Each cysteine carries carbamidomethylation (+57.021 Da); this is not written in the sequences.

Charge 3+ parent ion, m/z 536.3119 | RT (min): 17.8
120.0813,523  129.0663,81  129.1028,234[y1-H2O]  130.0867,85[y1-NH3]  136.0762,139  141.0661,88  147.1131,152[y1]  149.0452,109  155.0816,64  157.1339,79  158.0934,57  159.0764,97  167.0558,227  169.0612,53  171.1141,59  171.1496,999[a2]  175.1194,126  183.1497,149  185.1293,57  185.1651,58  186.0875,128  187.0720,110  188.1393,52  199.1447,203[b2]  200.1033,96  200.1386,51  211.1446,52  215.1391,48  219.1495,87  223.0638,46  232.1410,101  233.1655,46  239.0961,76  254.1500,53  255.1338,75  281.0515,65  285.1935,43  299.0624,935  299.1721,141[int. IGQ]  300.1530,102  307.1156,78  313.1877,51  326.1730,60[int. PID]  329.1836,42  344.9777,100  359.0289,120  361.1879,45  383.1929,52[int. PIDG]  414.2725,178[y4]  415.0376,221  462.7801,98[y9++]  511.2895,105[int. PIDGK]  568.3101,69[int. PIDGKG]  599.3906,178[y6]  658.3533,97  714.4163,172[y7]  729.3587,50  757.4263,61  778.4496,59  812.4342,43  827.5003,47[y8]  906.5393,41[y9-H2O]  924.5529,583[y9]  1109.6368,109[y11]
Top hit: VVN[Deamidated]AIGQPIDGKGPIK
Confidence: 65%
Other candidates: VVNAIGQPIDGKGPIK at M+1, 10%
Either deamidation, or the instrument picked a heavier isotope.
Measured neutral mass: 1605.914 Da

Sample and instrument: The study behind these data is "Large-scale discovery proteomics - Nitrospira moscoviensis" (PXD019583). The biological material was derived from Nitrospira moscoviensis. Protease for the digest: trypsin. Mass spectrometer used: Q Exactive.